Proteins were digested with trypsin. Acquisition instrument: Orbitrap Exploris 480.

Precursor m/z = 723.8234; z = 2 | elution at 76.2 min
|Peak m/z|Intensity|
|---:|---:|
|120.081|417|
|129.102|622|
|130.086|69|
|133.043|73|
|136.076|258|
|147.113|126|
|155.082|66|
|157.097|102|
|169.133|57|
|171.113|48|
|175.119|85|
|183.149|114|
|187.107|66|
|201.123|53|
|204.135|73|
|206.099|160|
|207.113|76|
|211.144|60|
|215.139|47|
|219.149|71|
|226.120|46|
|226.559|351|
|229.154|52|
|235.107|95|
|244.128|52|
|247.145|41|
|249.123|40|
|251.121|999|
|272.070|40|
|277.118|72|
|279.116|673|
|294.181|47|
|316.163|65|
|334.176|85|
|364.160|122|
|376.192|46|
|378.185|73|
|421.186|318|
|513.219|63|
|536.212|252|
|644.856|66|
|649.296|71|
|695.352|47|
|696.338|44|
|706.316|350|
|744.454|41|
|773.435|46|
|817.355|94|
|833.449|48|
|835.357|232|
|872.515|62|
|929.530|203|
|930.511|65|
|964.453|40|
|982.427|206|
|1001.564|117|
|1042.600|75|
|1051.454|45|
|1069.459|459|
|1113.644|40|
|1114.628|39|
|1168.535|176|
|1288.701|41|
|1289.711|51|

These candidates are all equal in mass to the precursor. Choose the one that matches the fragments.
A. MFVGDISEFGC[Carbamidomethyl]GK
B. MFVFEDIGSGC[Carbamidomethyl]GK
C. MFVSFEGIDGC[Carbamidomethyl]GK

Final answer: C, MFVSFEGIDGC[Carbamidomethyl]GK. The b and y ions that match come to 8 for A, 8 for B and 13 for C.

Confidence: 99%
What each peak is: imm F at 120.081, y1-H2O at 129.102, y1-NH3 at 130.086, imm C(cam) at 133.043, y1 at 147.113, int GI at 171.113, y2-NH3 at 187.107, y2 at 204.135, int SF-CO at 207.113, int FV-CO at 219.149, int SF at 235.107, int FV at 247.145, int FE-CO at 249.123, a2 at 251.121, int FE at 277.118, b2 at 279.116, int FVS-H2O at 316.163, int FVS at 334.176, y3 at 364.160, b3 at 378.185, y4 at 421.186, y5 at 536.212, y6 at 649.296, y7 at 706.316, y8-H2O at 817.355, y8 at 835.357, y9 at 982.427, y10-H2O at 1051.454, y10 at 1069.459, y11 at 1168.535